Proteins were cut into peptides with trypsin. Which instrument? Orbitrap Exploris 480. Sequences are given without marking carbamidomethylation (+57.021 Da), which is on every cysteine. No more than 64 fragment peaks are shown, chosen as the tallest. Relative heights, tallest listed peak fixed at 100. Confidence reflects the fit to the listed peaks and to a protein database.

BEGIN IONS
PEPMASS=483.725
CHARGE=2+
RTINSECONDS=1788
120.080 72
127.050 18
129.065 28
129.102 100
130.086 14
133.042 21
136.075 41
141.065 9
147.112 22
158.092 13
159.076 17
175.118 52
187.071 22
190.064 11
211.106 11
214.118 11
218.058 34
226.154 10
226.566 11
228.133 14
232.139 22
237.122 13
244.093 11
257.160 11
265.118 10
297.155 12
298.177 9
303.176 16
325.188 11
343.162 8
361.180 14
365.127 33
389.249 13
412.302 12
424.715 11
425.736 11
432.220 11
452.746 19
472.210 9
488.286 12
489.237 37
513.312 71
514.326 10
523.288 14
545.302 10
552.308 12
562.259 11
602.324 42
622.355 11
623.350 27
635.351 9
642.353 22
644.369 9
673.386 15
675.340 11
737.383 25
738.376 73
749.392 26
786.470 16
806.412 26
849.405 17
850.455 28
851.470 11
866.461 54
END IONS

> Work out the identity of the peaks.
175.118 is y1, 232.139 is y2, 361.180 is y3, 489.237 is y4, 602.324 is y5, 749.392 is y6, 806.412 is y7, 218.058 is b2, 365.127 is b3, 158.092 is y1-NH3, 472.210 is y4-NH3, 133.042 is a1, 190.064 is a2, 120.080 is F immonium

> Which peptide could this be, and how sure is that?
1) CGFIQEGR	99%
Likely interfering peptide: VQDAYTLR (2+), giving 228.133 is b2, 343.162 is b3, 389.249 is y3, 552.308 is y4, 623.350 is y5, 738.376 is y6